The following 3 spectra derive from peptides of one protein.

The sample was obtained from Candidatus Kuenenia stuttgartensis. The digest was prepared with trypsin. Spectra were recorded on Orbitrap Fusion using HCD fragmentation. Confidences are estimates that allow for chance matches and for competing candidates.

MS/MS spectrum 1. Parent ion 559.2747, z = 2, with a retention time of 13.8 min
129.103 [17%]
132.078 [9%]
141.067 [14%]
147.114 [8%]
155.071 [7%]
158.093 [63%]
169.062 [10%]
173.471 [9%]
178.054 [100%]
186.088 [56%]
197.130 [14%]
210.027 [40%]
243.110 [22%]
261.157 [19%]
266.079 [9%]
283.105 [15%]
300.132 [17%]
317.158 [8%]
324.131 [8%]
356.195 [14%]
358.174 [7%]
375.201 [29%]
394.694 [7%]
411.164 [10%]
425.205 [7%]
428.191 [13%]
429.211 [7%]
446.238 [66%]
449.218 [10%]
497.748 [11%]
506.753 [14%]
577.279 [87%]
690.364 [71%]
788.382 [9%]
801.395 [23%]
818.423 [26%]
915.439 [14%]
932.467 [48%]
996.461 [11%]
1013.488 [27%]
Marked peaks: 129.103 [y1-18], 147.114 [y1], 158.093 [a2], 169.062 [b2-17], 186.088 [b2], 243.110 [internal NQ], 261.157 [y2], 283.105 [b3-17], 300.132 [b3], 356.195 [internal NQL], 358.174 [y3-17], 375.201 [y3], 411.164 [b4-17], 428.191 [b4], 429.211 [y4-17], 446.238 [y4], 577.279 [y5], 690.364 [y6], 801.395 [y7-17], 818.423 [y7], 915.439 [y8-17], 932.467 [y8]
Candidates:
#1 NANQLMANNK (confidence 99%)

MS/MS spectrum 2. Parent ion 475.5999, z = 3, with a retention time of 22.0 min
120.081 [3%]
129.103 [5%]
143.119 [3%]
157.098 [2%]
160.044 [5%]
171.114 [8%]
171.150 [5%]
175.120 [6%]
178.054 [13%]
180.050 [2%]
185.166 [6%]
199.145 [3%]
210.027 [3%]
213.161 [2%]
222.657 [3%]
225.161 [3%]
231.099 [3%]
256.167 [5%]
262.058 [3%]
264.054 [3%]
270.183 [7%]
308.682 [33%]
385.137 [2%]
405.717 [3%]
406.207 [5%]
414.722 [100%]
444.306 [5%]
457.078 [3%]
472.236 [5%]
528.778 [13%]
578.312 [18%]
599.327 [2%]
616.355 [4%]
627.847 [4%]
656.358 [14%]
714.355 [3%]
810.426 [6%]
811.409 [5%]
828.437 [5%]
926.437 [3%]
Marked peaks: 129.103 [internal GV-28], 143.119 [a2], 157.098 [internal GV], 171.114 [b2], 171.150 [internal VV-28], 175.120 [y1], 185.166 [internal VI-28], 199.145 [internal VV], 213.161 [internal VI], 222.657 [y3^2], 256.167 [internal GVV], 270.183 [b3], 308.682 [y5^2], 385.137 [internal DPDG], 405.717 [y7-18^2], 406.207 [y7-17^2], 414.722 [y7^2], 444.306 [y3], 472.236 [y8^2], 528.778 [y9^2], 578.312 [y10^2], 599.327 [y5-17], 616.355 [y5], 627.847 [y11^2], 656.358 [y12^2], 714.355 [y6-17], 810.426 [y7-18], 811.409 [y7-17], 828.437 [y7], 926.437 [y8-17]
Candidates:
#1 LGVVIDPDGDRIR (confidence 99%)

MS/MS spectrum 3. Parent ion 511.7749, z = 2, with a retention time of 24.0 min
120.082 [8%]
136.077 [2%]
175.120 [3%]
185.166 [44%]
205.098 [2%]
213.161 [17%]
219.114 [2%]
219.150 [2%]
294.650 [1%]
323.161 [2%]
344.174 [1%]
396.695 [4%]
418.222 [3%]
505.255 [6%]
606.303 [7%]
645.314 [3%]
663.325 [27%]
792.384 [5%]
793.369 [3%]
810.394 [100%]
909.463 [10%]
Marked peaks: 120.082 [imm(F)], 175.120 [y1], 185.166 [a2], 205.098 [internal FG], 213.161 [b2], 294.650 [y5-18^2], 323.161 [y6-18^2], 344.174 [y2-17], 396.695 [y7-18^2], 418.222 [y3], 505.255 [y4], 606.303 [y5], 645.314 [y6-18], 663.325 [y6], 792.384 [y7-18], 793.369 [y7-17], 810.394 [y7], 909.463 [y8]
Candidates:
#1 IVFGTSGWR (confidence 99%)

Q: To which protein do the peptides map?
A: Putative phosphoglucomutase (pgm, A0A6G7GY81, Kuenenia stuttgartiensis).

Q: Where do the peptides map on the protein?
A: IVFGTSGWR (44-52), NANQLMANNK (186-195), LGVVIDPDGDRIR (302-314).

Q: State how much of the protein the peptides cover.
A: 6% of the protein: 32 of 543 residues.